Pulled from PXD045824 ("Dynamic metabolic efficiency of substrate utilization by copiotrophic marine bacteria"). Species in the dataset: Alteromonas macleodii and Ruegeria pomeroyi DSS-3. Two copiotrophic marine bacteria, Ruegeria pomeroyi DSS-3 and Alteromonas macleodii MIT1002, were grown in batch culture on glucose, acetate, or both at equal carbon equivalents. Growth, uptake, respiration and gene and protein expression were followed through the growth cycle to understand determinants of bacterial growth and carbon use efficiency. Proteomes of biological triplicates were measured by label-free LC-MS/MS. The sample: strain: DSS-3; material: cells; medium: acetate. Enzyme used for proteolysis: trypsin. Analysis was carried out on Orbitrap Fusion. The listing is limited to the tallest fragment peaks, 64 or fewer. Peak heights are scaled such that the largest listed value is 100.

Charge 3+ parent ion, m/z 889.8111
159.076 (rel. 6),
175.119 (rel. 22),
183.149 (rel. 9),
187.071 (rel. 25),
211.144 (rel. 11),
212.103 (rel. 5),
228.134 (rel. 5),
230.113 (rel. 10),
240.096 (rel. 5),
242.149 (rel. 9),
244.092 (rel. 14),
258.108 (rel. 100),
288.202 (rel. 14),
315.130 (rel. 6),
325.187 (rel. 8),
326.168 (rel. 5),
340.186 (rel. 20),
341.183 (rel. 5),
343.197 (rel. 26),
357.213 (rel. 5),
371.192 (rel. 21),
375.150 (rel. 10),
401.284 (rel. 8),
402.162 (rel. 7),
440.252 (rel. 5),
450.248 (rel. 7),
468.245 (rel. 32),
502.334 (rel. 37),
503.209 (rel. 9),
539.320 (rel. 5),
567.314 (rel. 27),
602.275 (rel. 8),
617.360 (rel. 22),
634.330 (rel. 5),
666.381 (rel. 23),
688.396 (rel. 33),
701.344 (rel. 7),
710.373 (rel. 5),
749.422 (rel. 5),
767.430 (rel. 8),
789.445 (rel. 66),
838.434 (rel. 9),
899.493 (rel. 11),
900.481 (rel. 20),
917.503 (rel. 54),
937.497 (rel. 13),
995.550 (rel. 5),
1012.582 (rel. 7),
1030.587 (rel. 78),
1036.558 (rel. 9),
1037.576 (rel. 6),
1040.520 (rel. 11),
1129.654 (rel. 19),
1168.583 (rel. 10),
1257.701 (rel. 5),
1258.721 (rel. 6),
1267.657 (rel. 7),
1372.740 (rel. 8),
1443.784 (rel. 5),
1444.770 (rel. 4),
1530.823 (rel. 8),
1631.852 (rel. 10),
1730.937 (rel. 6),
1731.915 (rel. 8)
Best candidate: ADALPLEQVVTSADQVLQTADTLLR (almost certain, 99%)
Elemental formula: C115H195N31O41
Calculated mass: 2666.4127 Da
Mass error: -0.5 ppm
Intensity explained: 85%
Cleavages seen: 20 of 24
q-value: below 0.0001
Protein: Paraquat-inducible protein, putative (SPO1249, Q5LU11)
Protein's organism: Ruegeria pomeroyi
Neutral mass: 2666.411 Da
Residues the ladder does not order: A1-D2, L6-E7, T11-S12, D14-Q15
Fragment assignments:
| m/z | ion |
|---|---|
| 258.108 | b3 |
| 1030.587 | y9 |
| 789.445 | y7 |
| 917.503 | y8 |
| 502.334 | y4 |
| 688.396 | y6 |
| 468.245 | b5 |
| 567.314 | internal-PLEQV |
| 343.197 | a4 |
| 187.071 | b2 |
| 666.381 | internal-PLEQVV |
| 175.119 | y1 |
| 617.360 | y5 |
| 371.192 | b4 |
| 340.186 | internal-PLE |
| 900.481 | y8-17 |
| 1129.654 | y10 |
| 288.202 | y2 |
| 244.092 | internal-DQ |
| 937.497 | b9 |
| 899.493 | y8-18 |
| 211.144 | internal-LP |
| 375.150 | internal-TSAD |
| 230.113 | a3 |
| 1631.852 | y15 |
| 183.149 | internal-LP-28 |
| 838.434 | b8 |
| 242.149 | internal-LQ |
| 1036.558 | b10 |
| 1372.740 | y12 |
| 401.284 | y3 |
| 450.248 | y8-18(2+) |
| 1012.582 | y9-18 |
| 402.162 | internal-SADQ |
| 159.076 | a2 |
| 1730.937 | y16 |
| 315.130 | internal-ADQ |
| 240.096 | b3-18 |
| 440.252 | a5 |
| 228.134 | internal-QV |
| 710.373 | b7 |
| 1443.784 | y13 |